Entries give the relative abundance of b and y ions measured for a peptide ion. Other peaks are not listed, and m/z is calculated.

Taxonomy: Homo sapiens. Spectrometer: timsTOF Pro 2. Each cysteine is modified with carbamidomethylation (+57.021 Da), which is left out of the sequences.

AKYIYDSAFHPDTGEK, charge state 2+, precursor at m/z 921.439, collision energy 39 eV
363.203 333 b3
646.304 860 y6
754.377 333 b6
912.446 860 b8
930.432 305 y8
1001.469 541 y9
1059.515 833 b9
1088.501 999 y10
1196.573 652 b10
1203.528 694 y11

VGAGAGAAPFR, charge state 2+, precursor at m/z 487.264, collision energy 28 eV
228.134 999 b3
419.240 973 y3
490.277 610 y4
618.336 688 y6
652.341 649 b9
689.373 610 y7
746.394 480 y8
799.410 661 b10
817.432 182 y9
874.453 389 y10

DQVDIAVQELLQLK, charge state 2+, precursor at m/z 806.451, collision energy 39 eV
244.093 793 b2
343.161 438 b3
388.255 999 y3
458.188 719 b4
501.340 355 y4
571.272 520 b5
614.424 388 y5
642.309 751 b6
741.378 611 b7
743.466 735 y6
869.436 264 b8
871.525 528 y7
970.593 363 y8
998.479 429 b9
1041.630 553 y9
1111.563 173 b10
1154.714 479 y10
1224.647 438 b11
1269.741 206 y11
1368.810 520 y12

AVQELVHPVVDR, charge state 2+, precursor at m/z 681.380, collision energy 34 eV
290.146 128 y2
299.171 339 b3
389.214 224 y3
428.214 541 b4
488.283 238 y4
541.298 365 b5
585.336 805 y5
640.366 484 b6
722.394 854 y6
777.425 497 b7
821.463 999 y7
934.547 370 y8
973.547 273 b9
1063.589 246 y9
1072.615 145 b10
1187.642 44 b11
1191.648 361 y10

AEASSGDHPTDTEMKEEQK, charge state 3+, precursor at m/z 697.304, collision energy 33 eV
201.087 137 b2
272.124 123 b3
275.171 93 y2
331.179 122 y5²⁺
359.156 65 b4
396.700 95 y6²⁺
404.214 112 y3
446.188 14 b5
511.745 141 y8²⁺
533.257 79 y4
534.715 113 b11²⁺
569.258 120 y9²⁺
585.239 62 b12²⁺
618.237 30 b7
649.760 104 b13²⁺
661.352 65 y5
668.308 211 y11²⁺
736.838 169 y12²⁺
755.295 58 b8
779.328 15 b15²⁺
792.392 75 y6
794.351 101 y13²⁺
822.862 73 y14²⁺
843.849 113 b16²⁺
852.348 14 b9
866.378 222 y15²⁺
908.371 117 b17²⁺
909.894 352 y16²⁺
921.435 102 y7
945.413 999 y17²⁺
953.396 33 b10
972.400 51 b18²⁺
1009.934 58 y18²⁺
1022.482 61 y8
1068.423 91 b11
1137.509 30 y9
1238.557 69 y10
1298.513 64 b13
1335.610 50 y11

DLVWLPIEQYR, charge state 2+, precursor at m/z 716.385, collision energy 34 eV
328.187 434 b3
514.266 441 b4
595.283 558 y4
627.350 331 b5
708.367 358 y5
805.420 999 y6
918.504 379 y7
1104.584 76 y8

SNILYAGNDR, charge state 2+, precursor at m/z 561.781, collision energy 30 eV
202.082 260 b2
315.166 288 b3
404.189 136 y3
428.250 219 b4
461.210 234 y4
532.247 729 y5
591.314 58 b5
662.351 68 b6
695.311 981 y6
808.395 999 y7
921.479 224 y8

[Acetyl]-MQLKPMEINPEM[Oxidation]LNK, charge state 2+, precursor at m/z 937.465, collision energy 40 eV
261.156 213 y2
302.117 452 b2
415.201 999 b3
521.275 188 y4
543.296 452 b4
640.349 563 b5
747.371 324 y6
771.389 102 b6
861.413 85 y7
974.498 85 y8
1013.516 376 b8
1127.559 367 b9
1234.581 171 y10
1331.633 290 y11
1353.654 299 b11
1572.812 427 y13

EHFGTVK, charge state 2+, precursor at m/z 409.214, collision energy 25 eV
246.181 176 y2
267.109 264 b2
347.229 105 y3
404.250 247 y4
414.177 130 b3
471.199 163 b4
551.319 999 y5
572.246 226 b5
671.315 120 b6
688.378 91 y6

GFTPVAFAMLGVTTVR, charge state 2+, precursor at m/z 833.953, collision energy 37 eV
375.235 749 y3
476.283 355 y4
502.266 749 b5
573.303 880 b6
632.373 302 y6
720.372 920 b7
745.457 762 y7
791.409 368 b8
876.497 434 y8
922.449 473 b9
947.534 342 y9
1035.533 460 b10
1094.603 723 y10
1165.640 999 y11
1292.671 868 b13
1361.761 789 y13

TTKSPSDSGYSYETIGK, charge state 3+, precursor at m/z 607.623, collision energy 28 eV
317.218 321 y3
331.198 235 b3
359.174 372 b7²⁺
399.206 302 y7²⁺
402.690 353 b8²⁺
418.230 231 b4
418.266 39 y4
431.201 231 b9²⁺
480.737 360 y8²⁺
512.733 611 b10²⁺
515.282 145 b5
547.309 584 y5
556.249 227 b11²⁺
602.314 599 b6
610.278 286 y11²⁺
637.780 341 b12²⁺
702.302 317 b13²⁺
702.320 353 y13²⁺
710.372 357 y6
717.341 200 b7
745.836 215 y14²⁺
797.404 999 y7
804.373 192 b8
809.883 380 y15²⁺
860.407 184 y16²⁺
861.395 776 b9
960.467 325 y8
1017.489 219 y9
1024.458 39 b10
1104.521 212 y10
1111.490 129 b11

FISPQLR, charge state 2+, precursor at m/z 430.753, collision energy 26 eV
261.160 52 b2
288.203 76 y2
416.262 92 y3
513.314 368 y4
600.346 999 y5
713.430 257 y6

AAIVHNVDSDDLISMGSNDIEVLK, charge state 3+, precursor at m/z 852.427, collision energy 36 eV
246.650 171 b5²⁺
260.197 479 y2
355.234 272 b4
359.265 514 y3
454.235 360 b9²⁺
487.761 213 y9²⁺
488.308 662 y4
492.293 591 b5
553.282 236 y10²⁺
569.262 952 b11²⁺
596.798 307 y11²⁺
601.392 479 y5
606.336 77 b6
625.804 721 b12²⁺
653.340 443 y12²⁺
682.346 461 b13²⁺
705.404 260 b7
716.419 467 y6
725.862 745 b14²⁺
767.395 290 y14²⁺
819.893 396 b16²⁺
820.431 384 b8
824.909 290 y15²⁺
830.462 154 y7
863.409 266 b17²⁺
907.463 130 b9
917.494 709 y8
920.431 278 b18²⁺
925.938 219 y17²⁺
974.515 999 y9
975.472 148 y18²⁺
977.944 396 b19²⁺
1022.490 71 b10
1032.494 378 y19²⁺
1034.486 219 b20²⁺
1099.008 296 b21²⁺
1105.556 491 y10
1137.517 426 b11
1148.542 372 b22²⁺
1150.557 390 y21²⁺
1192.588 639 y11
1205.084 266 b23²⁺
1250.601 875 b12
1305.672 230 y12
1363.685 130 b13
1450.717 408 b14

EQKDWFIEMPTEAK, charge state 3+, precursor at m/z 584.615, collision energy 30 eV
218.150 246 y2
258.108 123 b2
273.150 193 y5²⁺
338.670 141 y6²⁺
347.193 100 y3
417.693 203 b6²⁺
448.240 244 y4
474.235 168 b7²⁺
501.230 299 b4
538.756 60 b8²⁺
545.293 999 y5
626.308 161 y10²⁺
676.333 311 y6
687.310 216 b5
747.869 206 y12²⁺
805.376 602 y7
834.378 341 b6
918.460 238 y8
947.462 78 b7
1065.529 58 y9
1076.505 68 b8
1207.545 105 b9